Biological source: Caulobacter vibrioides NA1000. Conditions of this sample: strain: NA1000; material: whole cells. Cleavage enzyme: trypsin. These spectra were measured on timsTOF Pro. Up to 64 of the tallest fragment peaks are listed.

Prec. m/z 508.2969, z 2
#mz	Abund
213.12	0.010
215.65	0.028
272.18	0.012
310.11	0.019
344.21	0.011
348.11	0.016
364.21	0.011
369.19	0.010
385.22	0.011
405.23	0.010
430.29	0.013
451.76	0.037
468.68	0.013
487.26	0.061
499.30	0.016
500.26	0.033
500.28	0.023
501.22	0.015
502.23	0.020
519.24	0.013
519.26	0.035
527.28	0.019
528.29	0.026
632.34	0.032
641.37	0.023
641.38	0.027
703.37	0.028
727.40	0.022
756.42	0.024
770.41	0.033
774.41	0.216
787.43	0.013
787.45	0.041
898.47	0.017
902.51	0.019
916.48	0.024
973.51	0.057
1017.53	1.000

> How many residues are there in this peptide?
It contains 9 residues.

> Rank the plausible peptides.
LKAAIDQTR
Posterior probability: 99%

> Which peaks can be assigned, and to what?
y7 = 774.41 | y8 2+ = 451.76 | y4 = 519.26 | y5 = 632.34 | y6 = 703.37 | y4-NH3 = 502.23 | y8 = 902.51 | precursor-H2O 2+ = 499.30

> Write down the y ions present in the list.
y4, y5, y6, y7 and y8.

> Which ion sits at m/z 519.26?
The peak at m/z 519.26 is y4: the last 4 residues (DQTR), charge 1+.